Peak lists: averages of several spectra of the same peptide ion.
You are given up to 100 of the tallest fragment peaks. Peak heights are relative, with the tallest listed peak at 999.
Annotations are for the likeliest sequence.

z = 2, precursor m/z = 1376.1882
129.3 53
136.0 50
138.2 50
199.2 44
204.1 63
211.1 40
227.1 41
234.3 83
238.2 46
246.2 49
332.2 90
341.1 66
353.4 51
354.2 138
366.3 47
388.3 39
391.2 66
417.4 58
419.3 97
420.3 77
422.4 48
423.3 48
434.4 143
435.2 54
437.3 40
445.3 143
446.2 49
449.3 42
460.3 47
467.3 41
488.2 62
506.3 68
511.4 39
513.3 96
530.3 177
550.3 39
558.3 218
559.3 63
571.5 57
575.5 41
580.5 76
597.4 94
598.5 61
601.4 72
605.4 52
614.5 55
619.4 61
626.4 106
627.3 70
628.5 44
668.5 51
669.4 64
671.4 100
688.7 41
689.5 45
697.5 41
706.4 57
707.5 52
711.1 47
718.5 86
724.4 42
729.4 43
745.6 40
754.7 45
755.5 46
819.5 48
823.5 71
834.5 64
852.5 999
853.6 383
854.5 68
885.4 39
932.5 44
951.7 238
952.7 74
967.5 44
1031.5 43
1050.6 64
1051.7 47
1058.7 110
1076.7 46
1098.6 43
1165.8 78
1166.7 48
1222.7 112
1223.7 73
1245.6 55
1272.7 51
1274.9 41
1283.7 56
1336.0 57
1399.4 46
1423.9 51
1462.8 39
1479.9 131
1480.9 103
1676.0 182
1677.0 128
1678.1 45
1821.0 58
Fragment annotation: 234.3 y2+ | 434.4 y4+ | 597.4 y5+ | 668.5 y6+ | 755.5 y7+ | 852.5 y8+ | 951.7 y9+ | 1050.6 y10+ | 1165.8 y11+ | 1222.7 y12+ | 1479.9 y15+ | 1676.0 y17+ | 445.3 b5+ | 558.3 b6+ | 671.4 b7+ | 932.5 b9+ | 1272.7 b13+ | 580.5 y5-NH3+ | 834.5 y8-H2O+ | 1462.8 y15-NH3+ | 1058.7 b11-H2O+ | 530.3 a6+ | 435.2 y4+ isotope | 446.2 b5+ isotope | 559.3 b6+ isotope | 853.6 y8+ isotope | 952.7 y9+ isotope | 1051.7 y10+ isotope | 1166.7 y11+ isotope | 1223.7 y12+ isotope | 1480.9 y15+ isotope | 1677.0 y17+ isotope
Sequence: IGGGC[Carbamidomethyl]ILC[Carbamidomethyl]TGSPVGSLGDVVPSAYSISK - 0.99
Theoretical neutral mass: 2750.3619 Da
Matched intensity: 53%
Order not fixed by the main ion series: I1-C5, C8-T9, G10-S11, P12-V13, G14-L16, S25-I26, S27-K28

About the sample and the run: Origin (species): Zea mays. MS2 fragmentation method: HCD. Expect fragment mass errors of up to 0.5 m/z.